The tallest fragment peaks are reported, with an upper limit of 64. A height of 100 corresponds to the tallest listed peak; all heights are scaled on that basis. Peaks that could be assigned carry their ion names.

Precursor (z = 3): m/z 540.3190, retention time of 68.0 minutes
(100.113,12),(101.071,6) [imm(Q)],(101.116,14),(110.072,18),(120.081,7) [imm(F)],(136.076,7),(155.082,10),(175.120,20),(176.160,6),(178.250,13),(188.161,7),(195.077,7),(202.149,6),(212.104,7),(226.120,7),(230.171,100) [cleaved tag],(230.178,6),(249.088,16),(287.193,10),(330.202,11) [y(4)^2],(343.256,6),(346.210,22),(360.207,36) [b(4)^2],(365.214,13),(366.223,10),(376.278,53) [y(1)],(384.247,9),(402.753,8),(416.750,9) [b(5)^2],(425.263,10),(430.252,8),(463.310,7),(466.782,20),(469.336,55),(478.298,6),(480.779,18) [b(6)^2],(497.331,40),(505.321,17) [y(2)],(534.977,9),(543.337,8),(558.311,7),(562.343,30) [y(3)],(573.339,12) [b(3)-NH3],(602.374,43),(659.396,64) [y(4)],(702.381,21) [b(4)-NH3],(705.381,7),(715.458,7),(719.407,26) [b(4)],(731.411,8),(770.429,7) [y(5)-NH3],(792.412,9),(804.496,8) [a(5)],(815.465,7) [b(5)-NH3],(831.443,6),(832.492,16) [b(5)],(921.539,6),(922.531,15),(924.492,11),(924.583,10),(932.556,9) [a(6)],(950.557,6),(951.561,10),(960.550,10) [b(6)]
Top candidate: [+229.1629]-RGFELQPGQ[+0.9840]K[+229.1629]
Confidence in the match: 99%
Modified residues: a TMT 6/10/11-plex tag on the N-terminus, deamidation on Q9 and a TMT 6/10/11-plex tag on K10; Chemical formula: C67[13C]8H121N17[15N]2O20; Cleavages seen: 6 of 9; From protein: Orotate phosphoribosyltransferase (pyrE, B8FT06); Location: 107-116; Organism: Desulfitobacterium hafniense; Residues whose order the peaks leave open: R1-E4

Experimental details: This one is from Desulfitobacterium hafniense DCB-2. Experimental condition: strain: DCB-2; material: cells; extract: OFF-Gel peptide fraction; fraction: 07. Proteins were subjected to digestion with trypsin. The spectra come from Orbitrap Fusion Lumos, and fragmentation was by HCD.